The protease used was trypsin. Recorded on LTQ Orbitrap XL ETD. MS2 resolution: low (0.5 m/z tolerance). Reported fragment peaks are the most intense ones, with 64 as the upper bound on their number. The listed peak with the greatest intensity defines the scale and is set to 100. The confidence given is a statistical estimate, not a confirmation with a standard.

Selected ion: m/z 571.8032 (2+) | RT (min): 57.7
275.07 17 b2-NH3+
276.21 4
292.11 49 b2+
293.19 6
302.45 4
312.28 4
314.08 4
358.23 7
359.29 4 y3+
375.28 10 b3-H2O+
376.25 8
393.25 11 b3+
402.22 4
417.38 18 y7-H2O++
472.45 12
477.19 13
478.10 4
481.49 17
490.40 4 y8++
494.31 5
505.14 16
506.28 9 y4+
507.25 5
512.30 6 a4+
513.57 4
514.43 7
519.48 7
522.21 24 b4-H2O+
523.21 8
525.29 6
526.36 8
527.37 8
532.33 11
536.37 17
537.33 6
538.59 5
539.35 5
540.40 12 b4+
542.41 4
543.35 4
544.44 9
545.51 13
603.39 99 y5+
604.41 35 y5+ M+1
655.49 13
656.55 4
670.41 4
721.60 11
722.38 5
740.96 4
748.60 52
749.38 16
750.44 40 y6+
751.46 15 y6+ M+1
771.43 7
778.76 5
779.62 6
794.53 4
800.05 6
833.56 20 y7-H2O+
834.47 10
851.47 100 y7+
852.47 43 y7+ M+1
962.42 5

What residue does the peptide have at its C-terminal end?
Arginine, R.

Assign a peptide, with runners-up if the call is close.
YQTFPFALR, probability 0.99